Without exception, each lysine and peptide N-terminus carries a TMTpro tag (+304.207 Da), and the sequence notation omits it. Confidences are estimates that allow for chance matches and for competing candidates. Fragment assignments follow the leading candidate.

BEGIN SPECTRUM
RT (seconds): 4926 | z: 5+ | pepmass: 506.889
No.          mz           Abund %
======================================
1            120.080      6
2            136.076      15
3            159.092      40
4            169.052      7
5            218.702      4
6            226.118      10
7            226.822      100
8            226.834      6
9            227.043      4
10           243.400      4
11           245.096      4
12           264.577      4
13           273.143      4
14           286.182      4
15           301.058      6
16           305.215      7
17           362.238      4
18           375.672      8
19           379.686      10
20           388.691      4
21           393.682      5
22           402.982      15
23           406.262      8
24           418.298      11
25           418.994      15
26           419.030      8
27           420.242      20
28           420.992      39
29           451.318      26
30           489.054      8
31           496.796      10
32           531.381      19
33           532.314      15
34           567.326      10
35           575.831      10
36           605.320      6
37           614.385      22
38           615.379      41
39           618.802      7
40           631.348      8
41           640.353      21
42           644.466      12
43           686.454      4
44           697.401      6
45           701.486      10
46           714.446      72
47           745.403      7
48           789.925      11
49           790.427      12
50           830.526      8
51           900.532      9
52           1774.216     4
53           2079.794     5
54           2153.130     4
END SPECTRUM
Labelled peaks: y1 +K at 451.32; y2 +Y at 614.39; b6++ at 496.80; b7++ +A at 532.31; b8++ +S at 575.83; b9++ +E at 640.35; b12++ +LAD at 789.93; b9-H2O++ at 631.35; F immonium at 120.08; Y immonium at 136.08; intact tag at 305.22; b12++ 13C at 790.43
Proposed peptides: {"RFDGVLASELADPQLYK": 0.90}
PTMs: only the fixed ones | Chemical formula: C103[13C]14H186N24[15N]4O33 | Calculated mass: 2529.4088 Da | Matched intensity: 22% | Cleavages seen: 7 of 16 | Order taken from the database: R1-L6, L10-D12, P13-L15

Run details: Proteins were proteolysed with trypsin. The mass spectrometer was Orbitrap Fusion Lumos.